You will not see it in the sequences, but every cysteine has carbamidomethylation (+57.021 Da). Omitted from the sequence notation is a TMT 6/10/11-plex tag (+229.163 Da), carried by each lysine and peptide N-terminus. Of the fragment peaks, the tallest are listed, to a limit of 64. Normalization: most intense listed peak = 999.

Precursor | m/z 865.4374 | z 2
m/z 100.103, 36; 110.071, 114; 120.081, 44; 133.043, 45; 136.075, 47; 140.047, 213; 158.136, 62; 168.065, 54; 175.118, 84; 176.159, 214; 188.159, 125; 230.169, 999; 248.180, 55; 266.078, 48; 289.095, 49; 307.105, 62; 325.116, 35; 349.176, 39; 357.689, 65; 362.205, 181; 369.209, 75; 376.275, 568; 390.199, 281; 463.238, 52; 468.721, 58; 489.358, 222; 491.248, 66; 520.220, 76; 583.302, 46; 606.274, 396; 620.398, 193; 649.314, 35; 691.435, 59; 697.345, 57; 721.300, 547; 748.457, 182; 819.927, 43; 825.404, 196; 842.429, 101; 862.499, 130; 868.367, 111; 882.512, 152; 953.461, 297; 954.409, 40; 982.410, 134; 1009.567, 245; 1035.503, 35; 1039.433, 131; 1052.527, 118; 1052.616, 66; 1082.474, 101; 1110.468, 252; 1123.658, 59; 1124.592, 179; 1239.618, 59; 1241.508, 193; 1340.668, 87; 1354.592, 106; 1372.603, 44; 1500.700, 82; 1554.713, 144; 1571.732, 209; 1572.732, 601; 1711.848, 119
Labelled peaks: 376.275 is y1; 489.358 is y2; 620.398 is y3; 691.435 is y4; 748.457 is y5; 862.499 is y6; 1009.567 is y7; 1124.592 is y8; 1239.618 is y9; 1340.668 is y10; 390.199 is b1; 491.248 is b2; 606.274 is b3; 721.300 is b4; 868.367 is b5; 982.410 is b6; 1039.433 is b7; 1110.468 is b8; 1241.508 is b9; 1354.592 is b10; 362.205 is a1; 954.409 is a6; 1082.474 is a8; 120.081 is imm F; 133.043 is imm C(cam); 230.169 is intact tag
Match: CTDDFNGAMLK, high
Share of listed intensity explained: 58% | Cleavages seen: 10 of 10 | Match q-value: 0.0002 | From protein: AAA+ ATPase domain-containing protein (NEMVEDRAFT_v1g244951, A7SFP4) | Protein's organism: Nematostella vectensis | Measured neutral mass: 1728.860 Da | Stretches of unproven order: none

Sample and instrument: The sample under study is from Nematostella vectensis. Experimental condition: material: decellularized mesoglea (extracellular matrix). Digest: trypsin. Instrument = Q Exactive.